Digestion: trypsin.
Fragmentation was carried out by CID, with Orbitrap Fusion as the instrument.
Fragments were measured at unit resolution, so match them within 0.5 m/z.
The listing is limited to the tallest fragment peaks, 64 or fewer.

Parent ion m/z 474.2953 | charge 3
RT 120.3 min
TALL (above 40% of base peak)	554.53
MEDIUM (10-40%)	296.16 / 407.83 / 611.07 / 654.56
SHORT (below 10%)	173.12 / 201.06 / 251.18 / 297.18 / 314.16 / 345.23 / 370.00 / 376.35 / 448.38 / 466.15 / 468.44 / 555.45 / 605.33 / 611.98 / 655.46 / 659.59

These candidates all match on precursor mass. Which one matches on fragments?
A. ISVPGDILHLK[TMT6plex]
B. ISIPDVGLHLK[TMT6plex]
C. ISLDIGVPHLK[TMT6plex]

Choice B (ISIPDVGLHLK[TMT6plex]). How many b and y ions does each candidate match? 6 for A, 8 for B and 6 for C.

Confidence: 99%
Peak identities: 448.38 is y6(2+), 554.53 is y8(2+), 611.07 is y9(2+), 407.83 is y9(3+), 654.56 is y10(2+), 201.06 is b2, 314.16 is b3, 296.16 is b3-H2O, 468.44 is prec-H2O(3+)